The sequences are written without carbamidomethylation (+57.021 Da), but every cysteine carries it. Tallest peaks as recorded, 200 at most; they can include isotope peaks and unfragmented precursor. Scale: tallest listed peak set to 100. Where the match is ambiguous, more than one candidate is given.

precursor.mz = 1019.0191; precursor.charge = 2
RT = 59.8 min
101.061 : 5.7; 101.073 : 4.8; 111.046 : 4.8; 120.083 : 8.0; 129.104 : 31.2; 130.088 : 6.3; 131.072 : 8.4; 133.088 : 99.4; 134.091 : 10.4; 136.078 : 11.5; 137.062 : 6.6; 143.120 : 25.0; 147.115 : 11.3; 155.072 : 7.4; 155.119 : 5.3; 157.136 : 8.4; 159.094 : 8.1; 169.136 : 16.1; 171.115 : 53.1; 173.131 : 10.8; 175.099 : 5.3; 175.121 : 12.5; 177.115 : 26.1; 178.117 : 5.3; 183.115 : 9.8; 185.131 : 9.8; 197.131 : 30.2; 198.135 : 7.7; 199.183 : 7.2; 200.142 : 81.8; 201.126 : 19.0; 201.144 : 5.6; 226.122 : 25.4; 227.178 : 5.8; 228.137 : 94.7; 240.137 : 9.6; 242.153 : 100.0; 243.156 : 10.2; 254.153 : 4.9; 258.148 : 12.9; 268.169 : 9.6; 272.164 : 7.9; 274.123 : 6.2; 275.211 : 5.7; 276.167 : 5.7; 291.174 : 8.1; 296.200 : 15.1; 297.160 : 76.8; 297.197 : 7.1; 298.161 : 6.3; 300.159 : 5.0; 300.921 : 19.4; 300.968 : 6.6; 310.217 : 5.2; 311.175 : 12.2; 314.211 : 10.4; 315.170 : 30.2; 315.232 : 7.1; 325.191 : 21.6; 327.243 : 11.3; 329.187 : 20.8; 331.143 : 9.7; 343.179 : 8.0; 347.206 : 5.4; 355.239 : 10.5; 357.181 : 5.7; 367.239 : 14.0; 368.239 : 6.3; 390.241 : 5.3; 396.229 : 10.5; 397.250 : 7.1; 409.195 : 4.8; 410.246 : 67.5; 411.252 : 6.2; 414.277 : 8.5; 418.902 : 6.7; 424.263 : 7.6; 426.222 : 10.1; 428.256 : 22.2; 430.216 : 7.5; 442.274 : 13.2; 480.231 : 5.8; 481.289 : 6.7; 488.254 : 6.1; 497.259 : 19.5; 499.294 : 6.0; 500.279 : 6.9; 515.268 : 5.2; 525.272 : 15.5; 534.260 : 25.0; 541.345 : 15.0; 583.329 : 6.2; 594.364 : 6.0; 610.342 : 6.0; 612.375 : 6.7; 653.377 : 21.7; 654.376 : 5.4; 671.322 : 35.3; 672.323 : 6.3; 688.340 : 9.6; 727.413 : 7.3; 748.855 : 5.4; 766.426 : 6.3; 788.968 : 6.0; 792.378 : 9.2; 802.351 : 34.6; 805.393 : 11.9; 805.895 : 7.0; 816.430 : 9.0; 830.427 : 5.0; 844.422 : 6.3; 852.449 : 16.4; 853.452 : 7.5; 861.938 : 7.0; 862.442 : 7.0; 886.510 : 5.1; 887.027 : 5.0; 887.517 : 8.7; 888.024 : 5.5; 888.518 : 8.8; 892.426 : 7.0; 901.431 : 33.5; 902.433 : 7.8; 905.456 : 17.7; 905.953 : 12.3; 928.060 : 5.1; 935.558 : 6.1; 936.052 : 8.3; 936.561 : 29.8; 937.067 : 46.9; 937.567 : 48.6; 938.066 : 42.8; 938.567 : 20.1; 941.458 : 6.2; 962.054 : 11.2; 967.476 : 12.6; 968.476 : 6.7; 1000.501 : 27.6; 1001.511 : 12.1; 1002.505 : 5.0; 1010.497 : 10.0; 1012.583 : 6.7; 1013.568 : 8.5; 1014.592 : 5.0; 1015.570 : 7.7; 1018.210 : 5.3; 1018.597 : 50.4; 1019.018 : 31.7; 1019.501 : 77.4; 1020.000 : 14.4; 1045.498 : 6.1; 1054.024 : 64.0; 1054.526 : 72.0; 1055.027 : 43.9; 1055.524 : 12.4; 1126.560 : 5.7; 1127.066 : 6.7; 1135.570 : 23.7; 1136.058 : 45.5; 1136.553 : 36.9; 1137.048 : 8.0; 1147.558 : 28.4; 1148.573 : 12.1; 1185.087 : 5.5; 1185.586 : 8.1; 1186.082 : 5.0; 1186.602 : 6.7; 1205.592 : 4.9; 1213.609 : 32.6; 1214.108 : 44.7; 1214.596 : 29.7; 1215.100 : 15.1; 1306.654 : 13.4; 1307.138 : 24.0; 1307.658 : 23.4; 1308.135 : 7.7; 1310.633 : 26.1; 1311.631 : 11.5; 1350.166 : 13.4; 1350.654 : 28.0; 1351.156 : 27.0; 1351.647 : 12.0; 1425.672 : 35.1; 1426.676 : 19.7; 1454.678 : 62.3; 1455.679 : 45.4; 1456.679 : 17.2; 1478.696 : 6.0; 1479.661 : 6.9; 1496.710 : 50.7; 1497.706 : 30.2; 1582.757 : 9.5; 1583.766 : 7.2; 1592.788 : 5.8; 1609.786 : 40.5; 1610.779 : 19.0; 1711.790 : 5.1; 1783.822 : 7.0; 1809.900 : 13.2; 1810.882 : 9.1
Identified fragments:
mz,ion
120.083,immonium F
129.104,y1-H2O+
130.088,y1-NH3+
136.078,immonium Y
147.115,y1+
200.142,a2+
201.144,a2+ iso1
228.137,b2+
258.148,y2-H2O+
296.200,ISI-H2O internal
297.160,b3-H2O+
298.161,b3-H2O+ iso1
300.159,LAD internal
314.211,ISI internal
315.170,b3+
410.246,b4-H2O+
411.252,b4-H2O+ iso1
428.256,b4+
534.260,y5+
541.345,b5+
594.364,b6-H2O+
612.375,b6+
671.322,y6+
672.323,y6+ iso1
727.413,b7+
748.855,y13++
802.351,y7+
805.393,y14++
805.895,y14++ iso1
861.938,y15++
862.442,y15++ iso1
901.431,y8+
902.433,y8+ iso1
905.456,y16++
905.953,y16++ iso1
1000.501,y9+
1001.511,y9+ iso1
1010.497,parent-NH3++
1019.018,parent++
1147.558,y10+
1310.633,y11+
1311.631,y11+ iso1
1425.672,y12+
1426.676,y12+ iso1
1478.696,y13-H2O+
1479.661,y13-NH3+
1496.710,y13+
1497.706,y13+ iso1
1609.786,y14+
1610.779,y14+ iso1
1809.900,y16+
Matches:
  NISILADYFVVMHGNSEK | firm
Modified residues: none
Elemental formula: C91H141N23O28S
Precursor error: +9.8 ppm
Intensity explained: 33%
From protein: Ribosomal silencing factor RsfS (rsfS, A0A4R9CG35)
Species: Carnobacterium divergens
Precursor neutral mass: 2036.024 Da
Order taken from the database: N1-I2, G14-E17
Probably mixed in: GLALSWGVYPQVAEKPSSTDDMFNLATR (3+), giving b2+ 171.115, y1+ 175.121, b3+ 242.153, y3+ 347.206, b4+ 355.239, b5+ 442.274, y7+ 852.449, y8+ 967.476, y13+ 1454.678

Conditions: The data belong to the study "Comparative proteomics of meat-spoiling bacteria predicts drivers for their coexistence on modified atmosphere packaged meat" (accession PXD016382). Recorded for this sample: material: bacterial cells; medium: meat simulation medium; time: exponential growth phase. Enzyme: trypsin. Instrument used: Q Exactive HF-X. Fragmentation used: HCD.